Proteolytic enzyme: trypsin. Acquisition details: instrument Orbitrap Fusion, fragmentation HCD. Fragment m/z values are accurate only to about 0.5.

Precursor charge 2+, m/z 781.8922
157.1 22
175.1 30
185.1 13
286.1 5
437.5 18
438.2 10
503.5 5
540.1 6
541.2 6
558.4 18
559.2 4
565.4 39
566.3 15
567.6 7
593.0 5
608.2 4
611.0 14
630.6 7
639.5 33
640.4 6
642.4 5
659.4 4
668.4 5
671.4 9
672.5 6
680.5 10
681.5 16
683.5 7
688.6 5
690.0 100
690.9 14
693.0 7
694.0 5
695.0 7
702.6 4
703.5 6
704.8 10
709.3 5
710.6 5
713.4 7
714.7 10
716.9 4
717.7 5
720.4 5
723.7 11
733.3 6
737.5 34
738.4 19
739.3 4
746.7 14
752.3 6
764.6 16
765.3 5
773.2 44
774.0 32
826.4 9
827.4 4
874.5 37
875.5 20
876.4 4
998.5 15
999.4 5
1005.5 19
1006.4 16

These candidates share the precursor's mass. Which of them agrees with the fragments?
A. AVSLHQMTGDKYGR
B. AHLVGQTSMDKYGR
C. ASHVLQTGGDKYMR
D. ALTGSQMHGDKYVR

D, which is ALTGSQMHGDKYVR.

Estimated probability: 99%
Identified fragments:
157.1: y1-18 or a2
175.1: y1
185.1: b2
286.1: b3
558.4: b6
559.2: b6 iso1
565.4: y4
566.3: y4 iso1
611.0: y10^2
639.5: y11^2
671.4: b7-18
680.5: y5
690.0: y12^2
720.4: y6-17
737.5: y6
738.4: y6 iso1
746.7: y13^2
773.2: precursor-18^2
826.4: b8
827.4: b8 iso1
874.5: y7
875.5: y7 iso1
998.5: b10
999.4: b10 iso1
1005.5: y8